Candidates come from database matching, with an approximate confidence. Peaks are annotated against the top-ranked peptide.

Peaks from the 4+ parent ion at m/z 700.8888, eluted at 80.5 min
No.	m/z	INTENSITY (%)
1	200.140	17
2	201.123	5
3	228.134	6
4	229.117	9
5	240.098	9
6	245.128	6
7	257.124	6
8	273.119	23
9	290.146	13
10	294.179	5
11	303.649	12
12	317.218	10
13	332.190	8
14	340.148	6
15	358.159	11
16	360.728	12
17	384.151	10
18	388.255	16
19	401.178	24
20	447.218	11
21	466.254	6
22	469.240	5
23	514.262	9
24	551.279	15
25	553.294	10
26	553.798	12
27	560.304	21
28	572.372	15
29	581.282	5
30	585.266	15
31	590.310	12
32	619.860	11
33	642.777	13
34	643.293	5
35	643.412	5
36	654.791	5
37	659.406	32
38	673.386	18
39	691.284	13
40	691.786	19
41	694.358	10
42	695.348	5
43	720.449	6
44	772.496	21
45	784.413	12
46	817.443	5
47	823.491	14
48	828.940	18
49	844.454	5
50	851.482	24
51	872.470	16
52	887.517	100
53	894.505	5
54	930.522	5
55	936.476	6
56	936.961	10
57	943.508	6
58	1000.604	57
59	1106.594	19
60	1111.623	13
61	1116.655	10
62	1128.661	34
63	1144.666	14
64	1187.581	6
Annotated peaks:
643.41 y5
894.51 y7 +NH
1106.59 y9 +PD
553.80 y9++
828.94 y15++
694.36 y19+++
844.45 y23+++
720.45 b6
360.73 b6++
851.48 b7 +M
1144.67 b10 +PPV
930.52 b8-H2O
466.25 b8-NH3++
823.49 a7
What it could be:
1. RLVLTHMPPVPPAGIDPDNHLEILR: 90%
Mods: none; Calculated mass: 2799.5218 Da; Error: +1.5 ppm; Matched intensity: 18%; Backbone bonds with an ion: 7 of 24; Species: Streptococcus mutans; Precursor neutral mass: 2799.526 Da; Residues the ladder does not order: R1-L2, V3-H6, P8-V10, P11-D16, P17-D18, N19-H20, L21-R25

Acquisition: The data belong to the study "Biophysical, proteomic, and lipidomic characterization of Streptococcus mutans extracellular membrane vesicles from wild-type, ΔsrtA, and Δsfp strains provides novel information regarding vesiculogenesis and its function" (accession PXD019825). Species: Streptococcus mutans serotype C. Conditions of this sample: material: cytoplasmic membrane; medium: Terleckyj defined medium; genotype: srtA deletion. The protease here was trypsin. Instrument used: Q Exactive HF.